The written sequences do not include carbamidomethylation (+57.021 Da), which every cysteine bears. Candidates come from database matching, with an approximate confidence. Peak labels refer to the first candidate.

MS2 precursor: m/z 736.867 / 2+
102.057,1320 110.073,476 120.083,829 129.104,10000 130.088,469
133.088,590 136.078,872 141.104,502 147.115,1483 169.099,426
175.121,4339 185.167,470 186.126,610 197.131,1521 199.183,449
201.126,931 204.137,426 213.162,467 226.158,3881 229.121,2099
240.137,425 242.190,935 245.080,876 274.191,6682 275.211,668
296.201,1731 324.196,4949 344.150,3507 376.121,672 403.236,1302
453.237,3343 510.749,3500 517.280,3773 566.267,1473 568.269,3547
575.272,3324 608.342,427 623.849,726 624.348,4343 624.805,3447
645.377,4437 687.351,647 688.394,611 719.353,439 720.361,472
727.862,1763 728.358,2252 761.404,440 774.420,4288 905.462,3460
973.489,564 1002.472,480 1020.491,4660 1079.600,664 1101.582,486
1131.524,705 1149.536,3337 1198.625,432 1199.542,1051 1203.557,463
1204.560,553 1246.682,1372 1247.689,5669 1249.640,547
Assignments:
102.06	immonium E
175.12	y1
185.17	internal IV-CO
197.13	a2
201.13	internal VE-CO
213.16	internal IV
229.12	internal VE
245.08	internal ED
274.19	y2
296.20	a3
324.20	b3
344.15	internal VED
376.12	internal EDM
403.24	y3
453.24	b4
510.75	y8²⁺
517.28	y4
566.27	y9-H2O²⁺
568.27	b5
575.27	y9²⁺
624.81	y10²⁺
645.38	y5
727.86	p-H2O²⁺
728.36	p-NH3²⁺
774.42	y6
905.46	y7
1002.47	y8-H2O
1020.49	y8
1131.52	y9-H2O
1149.54	y9
1199.54	b10
Assignment: (-17.03)-QIVEDMEKNEVR (almost certain, 99%)
Modified residues: cyclisation to pyroglutamate on the N-terminus; Molecular formula: C61H101N17O23S; Calculated monoisotopic mass: 1471.6977 Da; Share of listed intensity explained: 66%; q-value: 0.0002

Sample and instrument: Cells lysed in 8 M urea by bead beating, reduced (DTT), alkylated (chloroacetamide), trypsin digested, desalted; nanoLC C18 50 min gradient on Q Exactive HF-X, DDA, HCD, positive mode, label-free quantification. Experimental condition: material: bacterial cells; medium: meat simulation medium; time: exponential growth phase. Protein cleavage by trypsin. Mass spectrometer Q Exactive HF-X, fragmentation HCD.